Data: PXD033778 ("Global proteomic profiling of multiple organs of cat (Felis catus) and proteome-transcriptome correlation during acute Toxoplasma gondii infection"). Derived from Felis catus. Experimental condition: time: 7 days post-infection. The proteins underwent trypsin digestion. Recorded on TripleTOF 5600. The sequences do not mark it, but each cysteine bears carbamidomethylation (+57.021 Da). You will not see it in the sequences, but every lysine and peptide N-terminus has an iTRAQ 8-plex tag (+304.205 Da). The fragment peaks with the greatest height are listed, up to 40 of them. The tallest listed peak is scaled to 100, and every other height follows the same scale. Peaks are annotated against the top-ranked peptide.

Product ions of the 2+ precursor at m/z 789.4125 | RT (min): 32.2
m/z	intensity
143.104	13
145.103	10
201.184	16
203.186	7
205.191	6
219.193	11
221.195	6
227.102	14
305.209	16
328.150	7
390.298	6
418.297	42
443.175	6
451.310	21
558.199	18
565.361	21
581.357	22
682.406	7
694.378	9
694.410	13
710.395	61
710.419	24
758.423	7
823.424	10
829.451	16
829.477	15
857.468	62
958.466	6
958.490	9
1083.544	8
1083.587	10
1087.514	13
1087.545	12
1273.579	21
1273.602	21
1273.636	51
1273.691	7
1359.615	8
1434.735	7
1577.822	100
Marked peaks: {"y7": 758.423, "y8 +A": 829.451, "y9 +E": 958.490, "y10 +E": 1087.545, "b9-NH3": 1273.602, "precursor": 1577.822}
Sequence: WEEAGVAENLR - 90%
PTMs: only the fixed ones
Calculated monoisotopic mass: 1576.8152 Da
Mass error: -3.0 ppm
Explained intensity: 22%
Bond coverage: 4 of 10
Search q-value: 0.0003
Order not shown by the fragments: G5-R11